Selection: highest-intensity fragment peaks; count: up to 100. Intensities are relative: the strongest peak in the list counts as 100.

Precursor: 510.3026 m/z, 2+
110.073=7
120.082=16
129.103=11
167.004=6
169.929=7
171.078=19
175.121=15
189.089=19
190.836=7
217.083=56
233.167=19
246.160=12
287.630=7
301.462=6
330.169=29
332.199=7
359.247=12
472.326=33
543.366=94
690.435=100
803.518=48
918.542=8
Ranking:
- TDLFALLAR	almost certain, 99%
Calculated monoisotopic mass: 1018.5811 Da | Precursor mass error: +9.3 ppm | Matched intensity: 84% | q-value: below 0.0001 | Taxon: Acididesulfobacillus acetoxydans | Order not shown by the fragments: none
Ions assigned:
| m/z | ion |
|---|---|
| 175.121 | y1+ |
| 246.160 | y2+ |
| 359.247 | y3+ |
| 472.326 | y4+ |
| 543.366 | y5+ |
| 690.435 | y6+ |
| 803.518 | y7+ |
| 918.542 | y8+ |
| 217.083 | b2+ |
| 330.169 | b3+ |
| 189.089 | a2+ |
| 332.199 | LFA internal |
| 120.082 | imm. F |

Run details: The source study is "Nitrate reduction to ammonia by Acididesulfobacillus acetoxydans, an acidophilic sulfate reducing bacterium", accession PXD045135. This sample is of Acididesulfobacillus acetoxydans origin. Sample conditions: strain: DSM 29876; material: cells; medium: anoxic basal medium with glycerol and yeast extract; time: mid-exponential phase; treatment: nitrate as electron acceptor (20 mM nitrate). Proteins were subjected to digestion with trypsin. Instrument: Orbitrap Exploris 480, HCD.